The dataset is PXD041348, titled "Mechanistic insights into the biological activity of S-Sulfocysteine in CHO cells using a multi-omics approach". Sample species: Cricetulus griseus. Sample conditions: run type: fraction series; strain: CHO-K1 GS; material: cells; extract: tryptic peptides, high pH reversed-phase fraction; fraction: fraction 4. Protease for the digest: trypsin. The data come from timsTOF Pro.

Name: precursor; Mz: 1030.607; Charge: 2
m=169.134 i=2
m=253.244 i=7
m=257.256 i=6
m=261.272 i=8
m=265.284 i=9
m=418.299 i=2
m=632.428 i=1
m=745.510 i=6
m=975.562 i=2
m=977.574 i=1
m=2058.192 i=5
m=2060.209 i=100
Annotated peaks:
y(9)	975.562
b(1)	418.299
b(3)	632.428
b(4)	745.510
parent	2060.209
Best candidate: [TMTpro]-ITIIPQDPVLFSGSLR [fairly high, 90%]
Modifications: a TMTpro tag on the N-terminus | Formula: C89[13C]7H159N21[15N]2O26 | Monoisotopic mass: 2059.2002 Da | Bond coverage: 4 of 15 | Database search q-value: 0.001 | Neutral mass: 2059.199 Da | Order taken from the database: T2-I3, P5-D7, P8-R16